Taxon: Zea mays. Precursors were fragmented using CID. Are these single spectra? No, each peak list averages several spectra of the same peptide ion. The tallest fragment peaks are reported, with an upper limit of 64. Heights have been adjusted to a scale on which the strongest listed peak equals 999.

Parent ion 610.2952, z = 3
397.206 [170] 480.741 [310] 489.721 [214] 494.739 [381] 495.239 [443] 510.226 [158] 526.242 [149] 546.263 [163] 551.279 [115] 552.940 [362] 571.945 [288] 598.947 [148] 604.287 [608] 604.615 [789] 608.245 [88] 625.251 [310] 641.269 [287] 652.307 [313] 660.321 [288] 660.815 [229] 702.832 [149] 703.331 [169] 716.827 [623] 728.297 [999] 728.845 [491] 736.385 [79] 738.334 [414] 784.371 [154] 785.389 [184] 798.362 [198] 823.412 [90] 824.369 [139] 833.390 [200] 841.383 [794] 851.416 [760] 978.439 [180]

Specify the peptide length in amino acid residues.
It contains 16 residues.

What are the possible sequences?
N(deam)GSLHDLLHLSDEYSK
Match confidence: 0.99

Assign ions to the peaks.
y6 at 728.30; y7 at 841.38; p-17^3 at 604.62; b8 at 851.42; b13^2 at 716.83; p-18^3 at 604.29; y12^2 at 728.85; b9^2 iso1 at 495.24; b7 at 738.33; b9^2 at 494.74; y14^3 at 552.94; b12^2 at 652.31; b6 at 625.25; y11^2 at 660.32; y15^3 at 571.95; y5 at 641.27; y11^2 iso1 at 660.82; y8^2 at 489.72; b14^2 at 798.36; y13^2 at 785.39; y8 at 978.44; y3 at 397.21; y9^2 at 546.26; b5 at 510.23; y4 at 526.24; b10^2 at 551.28; a8 at 823.41